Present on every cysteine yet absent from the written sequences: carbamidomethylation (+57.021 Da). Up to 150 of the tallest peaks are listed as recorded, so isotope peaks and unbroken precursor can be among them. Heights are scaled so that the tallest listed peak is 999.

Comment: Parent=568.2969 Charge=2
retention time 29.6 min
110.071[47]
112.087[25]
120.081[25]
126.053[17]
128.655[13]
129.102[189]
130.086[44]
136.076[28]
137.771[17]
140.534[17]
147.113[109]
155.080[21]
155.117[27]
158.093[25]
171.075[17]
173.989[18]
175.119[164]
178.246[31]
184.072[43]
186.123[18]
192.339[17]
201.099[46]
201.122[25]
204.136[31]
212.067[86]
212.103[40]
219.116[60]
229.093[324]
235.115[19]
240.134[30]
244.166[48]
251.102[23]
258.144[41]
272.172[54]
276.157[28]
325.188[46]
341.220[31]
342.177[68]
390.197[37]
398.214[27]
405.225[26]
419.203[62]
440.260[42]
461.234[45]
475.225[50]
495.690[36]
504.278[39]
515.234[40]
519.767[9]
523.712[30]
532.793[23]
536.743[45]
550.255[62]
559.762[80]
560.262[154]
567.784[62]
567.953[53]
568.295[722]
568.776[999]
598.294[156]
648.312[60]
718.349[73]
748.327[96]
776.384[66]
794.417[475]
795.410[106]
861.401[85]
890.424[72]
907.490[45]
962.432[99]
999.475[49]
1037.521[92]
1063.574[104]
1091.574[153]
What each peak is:
110.071	imm. H
129.102	y1-H2O
130.086	y1-NH3
147.113	y1
201.099	a2
212.067	b2-NH3
229.093	b2
258.144	y2-H2O
276.157	y2
325.188	internal-NLP
342.177	b3
390.197	y3
405.225	internal-PVHA
461.234	y4
568.295	precursor^2
598.294	y5
648.312	internal-PVHANE
794.417	y7
907.490	y8
Candidates, best first:
1. NNLPVHANEK (confidence 0.99)
PTMs: none | Molecular formula: C48H78N16O16 | Explained intensity: 41% | Backbone bonds with an ion: 7 of 9 | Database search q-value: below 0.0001 | Protein: Ig-like domain-containing protein (g.39171, A0A1B6GVP8) | Stretches of unproven order: P4-V5

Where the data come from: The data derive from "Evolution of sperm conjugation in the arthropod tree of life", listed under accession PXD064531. Sample details: organism: Cuerna striata; material: spermatostyles (pooled from several males); extract: SDS-PAGE gel slice, in-gel tryptic digest; fraction: gel slice 2. The digest was prepared with trypsin. Mass spectrometer: Orbitrap Fusion Lumos.